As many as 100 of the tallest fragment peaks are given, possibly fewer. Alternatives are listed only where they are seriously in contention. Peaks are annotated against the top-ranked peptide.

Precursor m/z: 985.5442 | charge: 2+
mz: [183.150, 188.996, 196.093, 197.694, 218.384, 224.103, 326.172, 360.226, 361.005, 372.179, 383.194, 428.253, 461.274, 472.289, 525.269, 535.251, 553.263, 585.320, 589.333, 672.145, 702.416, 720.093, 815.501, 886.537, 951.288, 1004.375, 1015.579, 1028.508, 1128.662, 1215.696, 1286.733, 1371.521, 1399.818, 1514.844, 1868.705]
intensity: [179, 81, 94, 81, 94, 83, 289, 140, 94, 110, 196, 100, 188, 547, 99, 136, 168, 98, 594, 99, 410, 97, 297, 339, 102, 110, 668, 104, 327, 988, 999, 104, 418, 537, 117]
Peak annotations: int(PID) at 326.17, y4 at 360.23, int(GPID) at 383.19, y5 at 461.27, b6-H2O at 553.26, y7 at 589.33, y8 at 702.42, y9 at 815.50, y10 at 886.54, y11 at 1015.58, y12 at 1128.66, y13 at 1215.70, y14 at 1286.73, y15 at 1399.82, y16 at 1514.84
Candidate: TSGPIDLASLEALLGATGGVK
Confidence: confident, 99%
Monoisotopic mass: 1969.0732 Da
Mass error: +0.3 ppm
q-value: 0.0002
Species: Saccharomyces cerevisiae
Measured neutral mass: 1969.074 Da
Stretches of unproven order: T1-I5, G15-A16, G18-K21

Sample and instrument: In terms of species, the sample is from Saccharomyces cerevisiae. Sample conditions: material: affinity pull-down eluate. Cleaved with trypsin. Source instrument: Orbitrap Fusion Lumos. Multiply charged fragments may be listed at their singly charged m/z, since the data were charge-deconvoluted.